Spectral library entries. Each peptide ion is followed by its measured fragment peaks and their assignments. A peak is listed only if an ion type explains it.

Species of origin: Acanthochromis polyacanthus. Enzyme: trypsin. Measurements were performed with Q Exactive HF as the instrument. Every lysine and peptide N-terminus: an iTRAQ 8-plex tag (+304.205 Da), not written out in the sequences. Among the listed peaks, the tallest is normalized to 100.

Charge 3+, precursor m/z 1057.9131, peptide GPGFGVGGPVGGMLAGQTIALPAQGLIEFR
[101.071,4.3%] immonium Q
[104.053,9.4%] immonium M
[169.134,14.3%] internal PV-CO
[175.119,18.1%] y1
[186.089,3.9%] internal GQ
[197.129,7.8%] internal PV
[212.104,10.3%] internal GGP
[215.139,4.0%] internal TI
[254.150,7.0%] internal GPV
[257.125,3.7%] internal AGQ
[297.156,3.8%] internal PAQ
[305.211,15.0%] intact tag
[311.171,3.8%] internal VGGP
[322.188,18.5%] y2
[362.231,17.2%] b1
[451.233,4.5%] y3
[467.265,6.4%] y8^2
[663.373,14.1%] b4
[720.394,8.4%] b5
[734.417,4.1%] y6
[819.467,29.0%] b6
[876.484,10.7%] b7
[933.509,31.5%] b8
[1030.569,100.0%] b9
[1129.624,16.2%] b10
[1143.651,20.6%] y10
[1186.638,4.1%] b11
[1214.690,37.5%] y11
[1243.660,11.9%] b12
[1327.787,12.6%] y12
[1374.715,14.4%] b13
[1428.818,7.3%] y13
[1487.787,9.0%] b14
[1558.847,4.1%] b15
[1613.908,4.2%] y15
Match probability: 99%